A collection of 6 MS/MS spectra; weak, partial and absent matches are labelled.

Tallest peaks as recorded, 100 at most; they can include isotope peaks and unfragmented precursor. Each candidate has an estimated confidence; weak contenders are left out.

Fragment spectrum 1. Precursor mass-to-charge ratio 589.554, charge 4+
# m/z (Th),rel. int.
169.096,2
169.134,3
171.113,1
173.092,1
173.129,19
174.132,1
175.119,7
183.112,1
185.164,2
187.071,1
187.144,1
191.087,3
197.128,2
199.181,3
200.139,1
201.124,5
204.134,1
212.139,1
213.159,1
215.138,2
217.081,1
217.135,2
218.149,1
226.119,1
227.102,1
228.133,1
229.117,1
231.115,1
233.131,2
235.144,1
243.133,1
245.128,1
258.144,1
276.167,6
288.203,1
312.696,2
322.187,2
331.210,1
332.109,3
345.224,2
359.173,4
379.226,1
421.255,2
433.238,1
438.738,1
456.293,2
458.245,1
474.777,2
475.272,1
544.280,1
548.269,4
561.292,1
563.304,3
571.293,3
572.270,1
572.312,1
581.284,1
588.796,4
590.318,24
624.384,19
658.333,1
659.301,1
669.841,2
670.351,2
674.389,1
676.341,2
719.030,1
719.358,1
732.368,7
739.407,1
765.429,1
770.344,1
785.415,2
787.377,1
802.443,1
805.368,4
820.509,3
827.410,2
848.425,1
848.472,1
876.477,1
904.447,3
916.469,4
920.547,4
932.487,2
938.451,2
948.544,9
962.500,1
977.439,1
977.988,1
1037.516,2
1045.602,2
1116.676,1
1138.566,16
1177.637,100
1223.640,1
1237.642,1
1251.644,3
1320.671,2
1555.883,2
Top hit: TVTVGVRPEHFDIVEQN(deam)GSAAK [90%]
Share of listed intensity explained: 14%; Backbone bonds with an ion: 9 of 21; Neutral mass: 2354.187 Da; Order not fixed by the main ion series: T1-V2, T3-V4, G5-F11, E15-Q16, G18-A20, A21-K22
Identified fragments:
mz,ion
173.13,a2
201.12,b2
548.27,y6
805.37,y8
904.45,y9
1320.67,b12-H2O
669.84,b12++
1223.64,b11
433.24,y5
218.15,y2
659.30,y7-NH3
200.14,y2-H2O
183.11,b2-H2O
719.36,y20+++ 13C
174.13,a2 13C
719.03,y20+++
977.99,y18++

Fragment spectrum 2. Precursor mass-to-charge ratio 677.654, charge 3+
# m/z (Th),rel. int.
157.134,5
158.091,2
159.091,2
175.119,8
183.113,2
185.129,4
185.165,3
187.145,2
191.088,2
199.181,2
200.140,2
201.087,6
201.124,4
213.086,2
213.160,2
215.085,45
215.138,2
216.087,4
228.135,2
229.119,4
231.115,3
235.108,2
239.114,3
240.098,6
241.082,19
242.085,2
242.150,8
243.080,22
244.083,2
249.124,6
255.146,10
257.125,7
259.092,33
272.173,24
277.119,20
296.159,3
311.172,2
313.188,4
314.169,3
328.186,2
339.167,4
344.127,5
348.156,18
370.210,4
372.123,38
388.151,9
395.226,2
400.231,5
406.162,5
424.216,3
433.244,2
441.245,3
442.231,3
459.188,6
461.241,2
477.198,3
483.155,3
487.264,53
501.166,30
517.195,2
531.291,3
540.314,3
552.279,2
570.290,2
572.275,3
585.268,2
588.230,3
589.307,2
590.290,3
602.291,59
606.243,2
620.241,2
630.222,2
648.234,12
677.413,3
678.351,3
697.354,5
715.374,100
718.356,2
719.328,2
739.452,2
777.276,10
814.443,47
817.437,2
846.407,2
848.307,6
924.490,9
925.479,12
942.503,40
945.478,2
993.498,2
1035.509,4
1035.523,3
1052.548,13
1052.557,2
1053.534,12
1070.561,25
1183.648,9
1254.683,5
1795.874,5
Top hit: C(pyrocam)VEEFEALQQVLDSQPR [75%] or something else [25%]
Neutral mass: 2029.940 Da
Identified fragments:
mz,ion
715.37,y6
602.29,y5
487.26,y4
814.44,y7
215.09,a2
942.50,y8
372.12,b3
259.09,int EE
501.17,b4
1070.56,y9
272.17,y2
243.08,b2
277.12,int EF
241.08,int EE-H2O
348.16,int FEA
1052.55,y9-H2O
1053.53,y9-NH3
925.48,y8-NH3
648.23,b5
255.15,y2-NH3
777.28,b6
924.49,y8-H2O
1183.65,y10
388.15,int EEF-H2O
175.12,y1
242.15,int LQ
257.13,int QQ
201.09,int EA
249.12,int EF-CO
848.31,b7
1254.68,y11
400.23,y3
406.16,int EEF
157.13,int AL-CO
344.13,a3
313.19,int ALQ
185.13,int AL
229.12,int VE
216.09,a2 13C
370.21,int LQQ
201.12,int VE-CO
483.16,b4-H2O
185.17,int VL-CO
314.17,int EAL
442.23,int EALQ
477.20,int EFEA
296.16,int EAL-H2O
441.25,int ALQQ
461.24,int FEAL
244.08,b2 13C
630.22,b5-H2O
213.16,int VL
620.24,a5
585.27,y5-NH3
328.19,int VLD
228.14,int QV
242.09,int EE-H2O 13C
200.14,int QV-CO
158.09,y1-NH3

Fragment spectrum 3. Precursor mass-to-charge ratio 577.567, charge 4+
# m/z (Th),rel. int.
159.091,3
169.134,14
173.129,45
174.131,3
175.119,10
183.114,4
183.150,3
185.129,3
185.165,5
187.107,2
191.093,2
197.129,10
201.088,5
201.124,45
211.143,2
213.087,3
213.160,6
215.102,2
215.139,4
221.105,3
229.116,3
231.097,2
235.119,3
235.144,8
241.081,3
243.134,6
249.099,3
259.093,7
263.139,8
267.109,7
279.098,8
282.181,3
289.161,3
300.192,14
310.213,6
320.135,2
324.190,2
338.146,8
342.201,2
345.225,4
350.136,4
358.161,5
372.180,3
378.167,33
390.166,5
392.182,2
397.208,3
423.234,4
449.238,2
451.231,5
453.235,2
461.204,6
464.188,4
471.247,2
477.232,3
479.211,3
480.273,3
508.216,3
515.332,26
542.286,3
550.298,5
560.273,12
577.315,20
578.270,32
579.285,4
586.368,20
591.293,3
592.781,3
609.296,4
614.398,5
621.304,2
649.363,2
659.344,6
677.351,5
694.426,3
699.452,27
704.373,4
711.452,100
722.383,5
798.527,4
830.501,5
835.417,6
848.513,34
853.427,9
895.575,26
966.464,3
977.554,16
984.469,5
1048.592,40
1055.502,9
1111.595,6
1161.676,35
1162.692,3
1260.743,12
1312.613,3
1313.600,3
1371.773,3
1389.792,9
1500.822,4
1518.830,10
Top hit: ESAIHALMMAEAGVPVLAGLVAR via the M+1 peak [99%]
Share of listed intensity explained: 21%; Backbone bonds with an ion: 14 of 22; Neutral mass: 2306.239 Da (M+1 peak); Order not fixed by the main ion series: E1-A6, A12-G13, G19-L20, V21-A22
Identified fragments:
mz,ion
699.45,y7
895.58,y9
515.33,y5
586.37,y6
577.32,p++++
175.12,y1
853.43,b8
1055.50,b10
835.42,b8-H2O
722.38,b7
984.47,b9
704.37,b7-H2O
798.53,y8
609.30,b6
345.23,y3
1312.61,b13
966.46,b9-H2O
591.29,b6-H2O
592.78,b11++

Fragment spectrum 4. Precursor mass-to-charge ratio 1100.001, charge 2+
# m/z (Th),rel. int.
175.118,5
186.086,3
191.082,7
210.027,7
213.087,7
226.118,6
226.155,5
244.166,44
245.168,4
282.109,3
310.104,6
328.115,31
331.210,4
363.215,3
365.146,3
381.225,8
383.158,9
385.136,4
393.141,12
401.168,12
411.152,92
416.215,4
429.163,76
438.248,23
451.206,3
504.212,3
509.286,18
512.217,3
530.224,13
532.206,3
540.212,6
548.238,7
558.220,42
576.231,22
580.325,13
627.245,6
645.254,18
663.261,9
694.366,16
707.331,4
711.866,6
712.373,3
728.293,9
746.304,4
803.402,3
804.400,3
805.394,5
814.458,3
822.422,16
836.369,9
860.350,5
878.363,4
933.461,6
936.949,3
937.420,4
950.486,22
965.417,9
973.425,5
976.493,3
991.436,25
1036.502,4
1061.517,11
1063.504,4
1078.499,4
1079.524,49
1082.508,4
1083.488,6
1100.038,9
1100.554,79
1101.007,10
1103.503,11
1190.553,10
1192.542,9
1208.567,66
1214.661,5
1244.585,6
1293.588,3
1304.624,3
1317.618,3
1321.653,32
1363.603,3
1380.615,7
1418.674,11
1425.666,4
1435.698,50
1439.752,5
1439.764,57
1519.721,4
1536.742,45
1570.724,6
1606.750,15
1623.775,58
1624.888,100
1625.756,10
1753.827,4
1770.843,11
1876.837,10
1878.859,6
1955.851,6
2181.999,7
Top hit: (+26)-EGDTFSTNLEEQQNAAGHPK [90%]
Share of listed intensity explained: 64%; Backbone bonds with an ion: 17 of 19; Neutral mass: 2197.987 Da; Order not fixed by the main ion series: E1-G2, P19-K20
Identified fragments:
mz,ion
411.15,b4-H2O
429.16,b4
1208.57,y11
1623.78,y15
1435.70,y13
1079.52,y10
1536.74,y14
244.17,y2
558.22,b5-H2O
1321.65,y12
328.12,b3
991.44,b9
438.25,y4
950.49,y9
576.23,b5
645.25,b6-H2O
509.29,y5
694.37,y7
822.42,y8
1606.75,y15-NH3
580.33,y6
401.17,a4
1770.84,y16
1061.52,y10-H2O
1418.67,y13-NH3
1190.55,y11-H2O
663.26,b6
381.23,y3
213.09,b2
548.24,a5
933.46,y9-NH3
1955.85,b18
310.10,b3-H2O
973.43,b9-H2O
805.39,y8-NH3
860.35,b8-H2O
226.16,y2-H2O
746.30,b7-H2O
1753.83,y16-NH3
878.36,b8
1519.72,y14-NH3
416.22,int STNL
245.17,y2 13C
1304.62,y12-NH3
363.22,y3-H2O
186.09,int NA

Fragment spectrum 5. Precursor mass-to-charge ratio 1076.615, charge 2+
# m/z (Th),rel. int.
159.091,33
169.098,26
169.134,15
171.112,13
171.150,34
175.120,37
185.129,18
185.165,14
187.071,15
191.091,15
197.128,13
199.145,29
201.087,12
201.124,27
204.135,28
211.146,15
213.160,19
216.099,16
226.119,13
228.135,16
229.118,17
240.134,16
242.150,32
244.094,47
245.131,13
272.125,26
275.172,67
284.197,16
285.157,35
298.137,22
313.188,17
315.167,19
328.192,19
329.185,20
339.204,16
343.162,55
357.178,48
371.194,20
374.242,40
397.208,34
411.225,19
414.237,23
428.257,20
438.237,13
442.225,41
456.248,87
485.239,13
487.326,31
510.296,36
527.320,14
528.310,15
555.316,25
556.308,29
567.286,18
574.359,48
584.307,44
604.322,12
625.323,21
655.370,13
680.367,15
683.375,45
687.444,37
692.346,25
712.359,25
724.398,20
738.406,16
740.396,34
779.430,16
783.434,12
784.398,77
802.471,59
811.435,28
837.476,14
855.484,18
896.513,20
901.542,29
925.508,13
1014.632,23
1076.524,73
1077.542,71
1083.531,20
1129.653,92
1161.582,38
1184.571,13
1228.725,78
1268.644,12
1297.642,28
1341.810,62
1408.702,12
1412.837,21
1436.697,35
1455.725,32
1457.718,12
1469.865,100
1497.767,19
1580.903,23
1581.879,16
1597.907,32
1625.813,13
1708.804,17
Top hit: none found
Neutral mass: 2151.215 Da

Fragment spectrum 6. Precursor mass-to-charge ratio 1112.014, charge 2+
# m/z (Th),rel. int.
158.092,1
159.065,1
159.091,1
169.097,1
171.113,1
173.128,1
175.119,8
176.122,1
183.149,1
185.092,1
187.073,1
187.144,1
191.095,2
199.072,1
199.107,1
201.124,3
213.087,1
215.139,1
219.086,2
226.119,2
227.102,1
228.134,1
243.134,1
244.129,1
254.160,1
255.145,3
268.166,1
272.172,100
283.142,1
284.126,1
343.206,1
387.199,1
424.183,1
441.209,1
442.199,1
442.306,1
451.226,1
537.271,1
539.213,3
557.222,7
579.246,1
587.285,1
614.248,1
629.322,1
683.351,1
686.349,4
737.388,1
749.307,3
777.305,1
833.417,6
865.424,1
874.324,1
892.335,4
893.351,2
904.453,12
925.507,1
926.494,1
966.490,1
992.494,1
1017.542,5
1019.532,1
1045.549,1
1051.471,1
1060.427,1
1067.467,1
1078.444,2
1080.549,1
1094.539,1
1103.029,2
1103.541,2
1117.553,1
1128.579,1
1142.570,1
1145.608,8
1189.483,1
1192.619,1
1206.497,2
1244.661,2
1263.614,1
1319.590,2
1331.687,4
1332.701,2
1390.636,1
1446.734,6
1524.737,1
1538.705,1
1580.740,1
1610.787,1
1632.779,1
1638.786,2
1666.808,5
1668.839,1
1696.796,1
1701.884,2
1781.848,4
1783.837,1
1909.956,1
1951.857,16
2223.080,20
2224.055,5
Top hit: TN(-nh3)DKDGYDSVQIAFGEIDPR [70%] or something else [30%]
Neutral mass: 2222.013 Da
Identified fragments:
mz,ion
272.17,y2
1951.86,b18
904.45,y8
175.12,y1
1145.61,y10
557.22,b5
1446.73,y13
833.42,y7
1017.54,y9
1666.81,y15
686.35,y6
892.34,b8
1781.85,y16
1331.69,y12
255.15,y2-NH3
749.31,a7
539.21,b5-H2O
1319.59,b12
1103.03,p-H2O++
1332.70,y12 13C
1206.50,b11
1244.66,y11
1078.44,b10
1909.96,y17
442.20,b4
254.16,y2-H2O
244.13,int DK
228.13,int VQ
614.25,b6
243.13,int EI
185.09,int DP-CO
215.14,int EI-CO
777.31,b7
387.20,y3
199.07,b2
1128.58,y10-NH3
874.32,b8-H2O
158.09,y1-NH3
424.18,b4-H2O
1390.64,b13
1060.43,b10-H2O
1189.48,b11-NH3
629.32,y5
187.07,int GE
176.12,y1 13C
213.09,int DP

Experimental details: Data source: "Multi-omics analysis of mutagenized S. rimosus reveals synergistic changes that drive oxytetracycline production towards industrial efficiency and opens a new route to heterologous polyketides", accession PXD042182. The sample is from Streptomyces rimosus subsp. rimosus. Multi-omics comparison of wild-type Streptomyces rimosus with a classical-mutagenesis oxytetracycline hyperproducer, and a derivative in which the oxytetracycline cluster was deleted, grown in mannitol minimal medium. Label-free proteomes were taken during the oxytetracycline production phase (24 h) in biological triplicates. The runs here are MaxQuant peak-list partitions that each contain spectra from all samples. Cleavage enzyme: trypsin. The mass spectrometer used for acquisition was Q Exactive HF. Multiply charged fragments may be listed at their singly charged m/z, since the data were charge-deconvoluted.